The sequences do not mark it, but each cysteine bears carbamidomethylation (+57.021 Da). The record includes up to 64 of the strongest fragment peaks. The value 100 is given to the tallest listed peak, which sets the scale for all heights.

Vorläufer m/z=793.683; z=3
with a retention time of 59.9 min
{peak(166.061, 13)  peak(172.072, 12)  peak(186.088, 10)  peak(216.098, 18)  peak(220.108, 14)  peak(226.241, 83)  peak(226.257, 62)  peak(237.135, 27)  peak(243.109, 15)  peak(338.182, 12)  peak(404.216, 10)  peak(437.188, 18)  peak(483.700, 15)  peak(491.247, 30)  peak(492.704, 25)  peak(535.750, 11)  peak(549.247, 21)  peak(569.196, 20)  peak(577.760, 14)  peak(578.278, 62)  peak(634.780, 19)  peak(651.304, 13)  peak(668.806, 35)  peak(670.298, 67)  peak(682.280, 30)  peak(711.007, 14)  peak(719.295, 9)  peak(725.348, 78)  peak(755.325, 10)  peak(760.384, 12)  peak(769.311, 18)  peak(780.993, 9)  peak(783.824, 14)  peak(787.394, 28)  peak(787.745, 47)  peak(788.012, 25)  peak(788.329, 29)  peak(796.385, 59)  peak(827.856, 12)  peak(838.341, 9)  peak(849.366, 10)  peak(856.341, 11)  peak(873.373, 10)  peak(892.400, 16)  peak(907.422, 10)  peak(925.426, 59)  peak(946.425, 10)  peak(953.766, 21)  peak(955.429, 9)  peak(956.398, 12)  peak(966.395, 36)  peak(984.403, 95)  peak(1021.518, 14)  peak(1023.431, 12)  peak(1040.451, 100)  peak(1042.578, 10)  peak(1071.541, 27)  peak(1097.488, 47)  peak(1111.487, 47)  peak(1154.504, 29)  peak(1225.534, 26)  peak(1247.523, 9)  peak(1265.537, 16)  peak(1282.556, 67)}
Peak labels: 172.072: internal GN, 186.088: internal NA, 216.098: internal SQ, 243.109: internal GNA, 338.182: internal SHI, 404.216: y3, 483.700: b9-18^2, 491.247: y4, 492.704: b9^2, 549.247: b10^2, 569.196: b5, 577.760: b11^2, 578.278: y5, 634.780: b12^2, 670.298: b13^2, 682.280: b6, 719.295: b14-17^2, 725.348: y6, 769.311: b7, 783.824: b15-17^2, 788.012: parent-17^3, 796.385: y7, 827.856: b16^2, 838.341: b8-18, 856.341: b8, 907.422: y8-18, 925.426: y8, 966.395: b9-18, 984.403: b9, 1023.431: y9-17, 1040.451: y9, 1097.488: b10, 1111.487: y10, 1154.504: b11, 1225.534: y11, 1265.537: y12-17, 1282.556: y12
Top candidate: DNDSHISSQIGNADEAFSSQEK - 0.99
Modifications: none | Elemental formula: C96H147N29O42 | Intensity explained: 67% | Bonds covered: 15 of 21 | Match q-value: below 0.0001

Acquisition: The sample analysed here came from Arabidopsis thaliana. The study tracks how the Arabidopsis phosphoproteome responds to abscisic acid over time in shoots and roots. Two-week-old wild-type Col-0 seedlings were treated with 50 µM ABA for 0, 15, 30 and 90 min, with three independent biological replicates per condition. Sample conditions: strain: Col-0; genotype: wild type; material: shoot; treatment: abscisic acid (ABA); dose: 50 µM; time: 90 min; extract: phosphopeptide enrichment (HAMMOC). Protein cleavage by trypsin. Spectra were acquired by HCD fragmentation; the instrument was Q Exactive.